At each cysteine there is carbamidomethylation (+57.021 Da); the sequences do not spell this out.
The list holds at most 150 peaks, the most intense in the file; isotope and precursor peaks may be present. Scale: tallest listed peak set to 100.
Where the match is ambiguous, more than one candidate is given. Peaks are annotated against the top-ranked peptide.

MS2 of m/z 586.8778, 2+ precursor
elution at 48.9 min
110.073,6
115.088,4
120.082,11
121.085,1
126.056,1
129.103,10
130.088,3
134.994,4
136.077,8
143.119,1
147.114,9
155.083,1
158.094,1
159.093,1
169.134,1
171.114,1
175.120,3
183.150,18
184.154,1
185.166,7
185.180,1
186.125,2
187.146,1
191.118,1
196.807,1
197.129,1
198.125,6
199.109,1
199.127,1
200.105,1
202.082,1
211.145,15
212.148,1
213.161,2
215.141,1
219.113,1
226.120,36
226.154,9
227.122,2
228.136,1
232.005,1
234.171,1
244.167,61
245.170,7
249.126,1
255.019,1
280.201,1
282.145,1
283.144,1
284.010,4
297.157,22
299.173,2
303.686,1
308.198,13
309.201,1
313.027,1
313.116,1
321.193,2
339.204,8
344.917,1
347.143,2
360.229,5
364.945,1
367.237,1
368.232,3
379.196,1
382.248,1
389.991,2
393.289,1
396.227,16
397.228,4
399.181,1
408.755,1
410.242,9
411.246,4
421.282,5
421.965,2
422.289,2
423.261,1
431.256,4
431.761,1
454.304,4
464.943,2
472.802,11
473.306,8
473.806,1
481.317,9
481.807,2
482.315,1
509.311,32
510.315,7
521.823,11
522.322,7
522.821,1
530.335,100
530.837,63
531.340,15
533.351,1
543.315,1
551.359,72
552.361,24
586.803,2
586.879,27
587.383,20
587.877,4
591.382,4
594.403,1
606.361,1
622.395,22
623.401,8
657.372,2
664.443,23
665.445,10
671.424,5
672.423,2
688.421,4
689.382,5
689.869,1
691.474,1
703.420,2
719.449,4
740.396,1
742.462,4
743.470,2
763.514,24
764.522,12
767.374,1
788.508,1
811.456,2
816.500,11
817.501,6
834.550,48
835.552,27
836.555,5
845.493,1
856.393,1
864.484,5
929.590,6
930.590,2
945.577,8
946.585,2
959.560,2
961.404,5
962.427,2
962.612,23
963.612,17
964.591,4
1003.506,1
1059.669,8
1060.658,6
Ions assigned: 147.114 is y1 +K, 244.167 is y2 +P, 454.304 is y4 +PL, 551.359 is y5 +P, 664.443 is y6 +L, 763.514 is y7 +V, 834.550 is y8 +A, 962.612 is y9 +Q, 481.807 is y9++, 1059.669 is y10 +P, 530.335 is y10++, 211.145 is b2 +IP, 339.204 is b3 +Q, 410.242 is b4 +A, 509.311 is b5 +V, 622.395 is b6 +L, 719.449 is b7 +P, 816.500 is b8 +P, 929.590 is b9 +L, 129.103 is y1-H2O, 130.088 is y1-NH3, 226.154 is y2-H2O, 945.577 is y9-NH3, 521.823 is y10-NH3++, 321.193 is b3-H2O, 183.150 is a2, 382.248 is a4, 481.317 is a5, 594.403 is a6, 788.508 is a8, 586.879 is precursor++, 143.119 is internal AV-CO, 171.114 is internal AV, 185.166 is internal VL-CO, 198.125 is internal PQ-CO, 200.105 is internal QA, 213.161 is internal VL, 226.120 is internal PQ, 297.157 is internal PQA, 299.173 is internal QAV, 308.198 is internal LPP, 396.227 is internal PQAV, 421.282 is internal LPPL, 606.361 is internal PQAVLP, 184.154 is a2 M+1, 199.127 is internal PQ-CO M+1, 212.148 is b2 M+1, 227.122 is internal PQ M+1, 245.170 is y2 M+1, 309.201 is internal LPP M+1, 397.228 is internal PQAV M+1, 411.246 is b4 M+1, 422.289 is internal LPPL M+1, 482.315 is a5 M+1, 510.315 is b5 M+1, 522.322 is y10-NH3++ M+1, 522.821 is y10-NH3++ M+2, 530.837 is y10++ M+1, 531.340 is y10++ M+2, 552.361 is y5 M+1, 587.383 is precursor++ M+1, 623.401 is b6 M+1, 665.445 is y6 M+1, 764.522 is y7 M+1, 817.501 is b8 M+1, 835.552 is y8 M+1, 836.555 is y8 M+2, 930.590 is b9 M+1, 946.585 is y9-NH3 M+1, 963.612 is y9 M+1
Plausible peptides:
* IPQAVLPPLPK (0.99)
PTMs: none
Monoisotopic mass: 1171.7329 Da
Cleavages seen: 10 of 10
Protein: Muscleblind-like protein 1 (MBNL1, Q9NR56)
Protein positions: 289-299
Observed mass: 1171.741 Da
Residues the ladder does not order: none

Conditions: The analysed material came from Homo sapiens. Fragmentation by HCD.